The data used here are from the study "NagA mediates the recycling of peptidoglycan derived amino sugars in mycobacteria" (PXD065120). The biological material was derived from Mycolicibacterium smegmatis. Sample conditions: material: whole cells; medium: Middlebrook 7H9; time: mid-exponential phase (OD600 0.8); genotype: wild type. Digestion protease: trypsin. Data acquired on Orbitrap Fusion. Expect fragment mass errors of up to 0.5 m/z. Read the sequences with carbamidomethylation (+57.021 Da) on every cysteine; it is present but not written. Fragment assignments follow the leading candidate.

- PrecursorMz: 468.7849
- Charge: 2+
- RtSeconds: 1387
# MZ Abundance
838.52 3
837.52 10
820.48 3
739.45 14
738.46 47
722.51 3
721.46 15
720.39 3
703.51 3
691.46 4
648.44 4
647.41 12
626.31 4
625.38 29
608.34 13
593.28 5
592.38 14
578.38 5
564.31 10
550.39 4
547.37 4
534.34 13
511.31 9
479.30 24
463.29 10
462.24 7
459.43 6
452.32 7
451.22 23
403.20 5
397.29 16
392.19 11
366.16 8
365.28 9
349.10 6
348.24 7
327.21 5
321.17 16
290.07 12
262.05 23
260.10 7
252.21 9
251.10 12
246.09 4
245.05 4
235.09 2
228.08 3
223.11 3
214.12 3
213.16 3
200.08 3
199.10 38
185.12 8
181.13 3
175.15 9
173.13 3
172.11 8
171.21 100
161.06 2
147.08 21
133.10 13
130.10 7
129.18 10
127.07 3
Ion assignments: [(129.18, "y1-H2O"), (147.08, "y1"), (171.21, "a2"), (181.13, "b2-H2O"), (199.10, "b2"), (260.10, "y2"), (397.29, "y3"), (511.31, "y4"), (608.34, "y5-NH3"), (625.38, "y5"), (626.31, "y5 isotope"), (720.39, "y6-H2O"), (721.46, "y6-NH3"), (722.51, "y6-NH3 isotope"), (738.46, "y6"), (739.45, "y6 isotope"), (820.48, "y7-NH3"), (837.52, "y7"), (838.52, "y7 isotope")]
Peptide call: VVINNHLK
Match confidence: near certain, 99%
Mods: none
Chemical formula: C42H73N13O11
Error: -0.0 ppm
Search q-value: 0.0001
Protein match: Multifunctional 2-oxoglutarate metabolism enzyme (kgd, A0R2B1)
Protein positions: 141-148
Precursor neutral mass: 935.555 Da
Residues whose order the peaks leave open: none